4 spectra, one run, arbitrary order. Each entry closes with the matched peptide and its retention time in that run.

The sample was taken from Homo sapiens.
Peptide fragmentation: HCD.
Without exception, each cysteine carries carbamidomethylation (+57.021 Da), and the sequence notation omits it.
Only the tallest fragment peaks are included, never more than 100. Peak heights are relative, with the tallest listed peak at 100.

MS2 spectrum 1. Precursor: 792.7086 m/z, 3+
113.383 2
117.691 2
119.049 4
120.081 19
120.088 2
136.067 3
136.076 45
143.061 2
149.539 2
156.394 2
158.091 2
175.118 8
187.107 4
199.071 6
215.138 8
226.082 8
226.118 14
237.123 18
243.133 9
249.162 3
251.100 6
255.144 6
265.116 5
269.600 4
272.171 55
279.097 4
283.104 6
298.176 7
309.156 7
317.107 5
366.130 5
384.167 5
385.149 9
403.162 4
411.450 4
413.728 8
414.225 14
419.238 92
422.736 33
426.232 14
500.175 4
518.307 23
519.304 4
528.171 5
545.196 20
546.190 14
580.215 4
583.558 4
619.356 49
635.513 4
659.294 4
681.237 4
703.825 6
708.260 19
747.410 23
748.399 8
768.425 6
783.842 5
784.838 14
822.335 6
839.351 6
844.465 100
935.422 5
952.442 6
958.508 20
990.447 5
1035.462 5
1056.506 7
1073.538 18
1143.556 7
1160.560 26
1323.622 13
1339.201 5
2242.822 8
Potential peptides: {"ENGFDYLLTYSDNPQTVFPR": 0.99}
Assigned peaks: 175.118 = y1; 272.171 = y2; 419.238 = y3; 518.307 = y4; 619.356 = y5; 747.410 = y6; 844.465 = y7; 422.736 = y7^2; 958.508 = y8; 1073.538 = y9; 1160.560 = y10; 1323.622 = y11; 839.351 = b7; 952.442 = b8; 158.091 = y1-NH3; 255.144 = y2-NH3; 413.728 = y7-H2O^2; 414.225 = y7-NH3^2; 1056.506 = y9-NH3; 1143.556 = y10-NH3; 226.082 = b2-H2O; 283.104 = b3-H2O; 545.196 = b5-H2O; 546.190 = b5-NH3; 708.260 = b6-H2O; 822.335 = b7-NH3; 935.422 = b8-NH3; 1035.462 = b9-H2O; 215.138 = LT internal; 226.118 = PQ internal; 237.123 = TY-CO internal; 251.100 = YS internal; 265.116 = TY internal; 279.097 = DY internal; 317.107 = SDN internal; 366.130 = YSD internal; 426.232 = PQTV internal; 120.081 = imm(F); 136.076 = imm(Y)
RT (min): 52.1

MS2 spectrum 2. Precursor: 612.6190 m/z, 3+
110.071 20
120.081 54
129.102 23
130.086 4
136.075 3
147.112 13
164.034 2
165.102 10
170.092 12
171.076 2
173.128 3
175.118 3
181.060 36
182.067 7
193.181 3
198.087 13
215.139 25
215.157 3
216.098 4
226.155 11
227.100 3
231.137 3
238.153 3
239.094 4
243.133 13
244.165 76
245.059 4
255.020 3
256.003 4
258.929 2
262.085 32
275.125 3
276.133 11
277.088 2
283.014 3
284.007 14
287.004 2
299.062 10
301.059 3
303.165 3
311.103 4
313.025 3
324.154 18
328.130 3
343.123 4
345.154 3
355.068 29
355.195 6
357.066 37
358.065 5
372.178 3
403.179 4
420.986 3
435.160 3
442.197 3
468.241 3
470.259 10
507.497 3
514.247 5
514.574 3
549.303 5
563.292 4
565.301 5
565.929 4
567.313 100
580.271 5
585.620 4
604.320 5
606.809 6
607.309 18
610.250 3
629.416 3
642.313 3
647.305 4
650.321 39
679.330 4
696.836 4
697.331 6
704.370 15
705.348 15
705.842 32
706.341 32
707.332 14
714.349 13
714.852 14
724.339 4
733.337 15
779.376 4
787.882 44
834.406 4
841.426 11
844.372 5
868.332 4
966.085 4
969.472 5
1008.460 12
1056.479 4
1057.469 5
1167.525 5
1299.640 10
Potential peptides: {"NM(ox)FQSSGVQHHPPEPK": 0.99}
Assigned peaks: 147.112 = y1; 244.165 = y2; 470.259 = y4; 567.313 = y5; 704.370 = y6; 841.426 = y7; 563.292 = y10^2; 606.809 = y11^2; 1299.640 = y12; 650.321 = y12^2; 714.349 = y13^2; 787.882 = y14^2; 262.085 = b2; 129.102 = y1-H2O; 130.086 = y1-NH3; 226.155 = y2-H2O; 355.195 = y3-H2O; 549.303 = y5-H2O; 705.348 = y13-H2O^2; 705.842 = y13-NH3^2; 779.376 = y14-NH3^2; 198.087 = b2-CH4SO; 245.059 = b2-NH3; 345.154 = b3-CH4SO; 216.098 = QS internal; 227.100 = PE internal; 275.125 = HH internal; 276.133 = FQ internal; 324.154 = PPE internal; 372.178 = HHP internal; 403.179 = QHH internal; 110.071 = imm(H); 120.081 = imm(F); 706.341 = y13-NH3^2 13C; 714.852 = y13^2 13C
RT (min): 29.9

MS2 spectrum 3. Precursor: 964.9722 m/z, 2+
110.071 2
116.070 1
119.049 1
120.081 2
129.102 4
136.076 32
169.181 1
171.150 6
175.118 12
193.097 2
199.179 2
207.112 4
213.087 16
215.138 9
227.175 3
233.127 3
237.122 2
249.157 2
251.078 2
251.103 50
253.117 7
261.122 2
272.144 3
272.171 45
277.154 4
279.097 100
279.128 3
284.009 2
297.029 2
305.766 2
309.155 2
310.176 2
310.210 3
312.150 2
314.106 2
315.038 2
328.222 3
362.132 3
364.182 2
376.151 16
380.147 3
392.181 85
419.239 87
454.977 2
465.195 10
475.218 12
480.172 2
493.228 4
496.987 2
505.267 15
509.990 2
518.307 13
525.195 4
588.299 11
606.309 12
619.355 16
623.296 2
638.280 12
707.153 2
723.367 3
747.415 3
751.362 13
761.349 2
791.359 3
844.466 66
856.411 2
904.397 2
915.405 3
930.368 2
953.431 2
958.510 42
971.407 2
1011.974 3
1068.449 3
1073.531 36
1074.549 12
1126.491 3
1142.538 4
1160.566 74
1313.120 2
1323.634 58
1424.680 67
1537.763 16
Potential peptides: {"DYLLTYSDNPQTVFPR": 0.99}
Assigned peaks: 175.118 = y1; 272.171 = y2; 419.239 = y3; 518.307 = y4; 619.355 = y5; 747.415 = y6; 844.466 = y7; 958.510 = y8; 1073.531 = y9; 1160.566 = y10; 1323.634 = y11; 1424.680 = y12; 1537.763 = y13; 279.097 = b2; 392.181 = b3; 505.267 = b4; 606.309 = b5; 856.411 = b7; 588.299 = b5-H2O; 751.362 = b6-H2O; 953.431 = b8-H2O; 1068.449 = b9-NH3; 251.103 = a2; 364.182 = a3; 199.179 = LL-CO internal; 215.138 = LT internal; 227.175 = LL internal; 249.157 = YL-CO internal; 277.154 = YL internal; 310.210 = LLT-H2O internal; 328.222 = LLT internal; 480.172 = YSDN internal; 120.081 = imm(F); 136.076 = imm(Y)
RT (min): 45.9

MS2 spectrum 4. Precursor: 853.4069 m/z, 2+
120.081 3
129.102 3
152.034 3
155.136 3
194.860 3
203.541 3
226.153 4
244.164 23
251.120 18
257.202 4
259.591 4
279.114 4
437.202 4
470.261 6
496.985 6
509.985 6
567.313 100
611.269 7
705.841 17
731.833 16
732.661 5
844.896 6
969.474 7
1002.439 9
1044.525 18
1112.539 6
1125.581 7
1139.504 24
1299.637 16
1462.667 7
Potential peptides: {"MFQSSGVQHHPPEPK": 0.99}
Assigned peaks: 244.164 = y2; 470.261 = y4; 567.313 = y5; 969.474 = y8; 1125.581 = y10; 1299.637 = y12; 279.114 = b2; 1002.439 = b9; 1139.504 = b10; 1462.667 = b13; 731.833 = b13^2; 129.102 = y1-H2O; 226.153 = y2-H2O; 705.841 = y13-NH3^2; 251.120 = a2; 844.896 = parent-NH3^2; 120.081 = imm(F)
RT (min): 25.8